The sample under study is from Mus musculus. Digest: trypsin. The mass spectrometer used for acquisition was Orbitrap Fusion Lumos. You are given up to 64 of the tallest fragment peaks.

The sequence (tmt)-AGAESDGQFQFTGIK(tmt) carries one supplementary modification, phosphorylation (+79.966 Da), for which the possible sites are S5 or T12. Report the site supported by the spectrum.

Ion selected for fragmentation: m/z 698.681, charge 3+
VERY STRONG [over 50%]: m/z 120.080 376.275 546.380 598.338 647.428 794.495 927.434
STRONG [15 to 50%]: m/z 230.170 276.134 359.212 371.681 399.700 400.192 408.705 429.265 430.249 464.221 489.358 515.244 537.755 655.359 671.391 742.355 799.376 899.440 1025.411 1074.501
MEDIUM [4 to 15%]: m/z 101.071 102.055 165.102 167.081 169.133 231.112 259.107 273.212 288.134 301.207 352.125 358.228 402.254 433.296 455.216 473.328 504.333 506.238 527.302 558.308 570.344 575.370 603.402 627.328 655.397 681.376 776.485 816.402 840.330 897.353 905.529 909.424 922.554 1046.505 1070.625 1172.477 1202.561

Localization to S5 is in line with y4 at 647.428, y5 at 794.495 and b8 at 1025.411; localization to T12 is not. It sits on S5: (tmt)-AGAES(ph)DGQFQFTGIK(tmt).

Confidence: high, 99%
Ions assigned: imm Q at 101.07; imm E at 102.06; imm F at 120.08; intact tag at 230.17; a1 at 273.21; int QF at 276.13; b1 at 301.21; b2 at 358.23; y1 at 376.28; b3 at 429.27; y2 at 489.36; y3 at 546.38; b4 at 558.31; b5-H3PO4 at 627.33; y4 at 647.43; b6-H3PO4 at 742.36; y5-H2O at 776.49; y5 at 794.50; b7-H3PO4 at 799.38; b6 at 840.33; b7 at 897.35; y6-NH3 at 905.53; y6 at 922.55; b8-H3PO4 at 927.43; b8 at 1025.41; b9-H3PO4 at 1074.50; b9 at 1172.48; b10-H3PO4 at 1202.56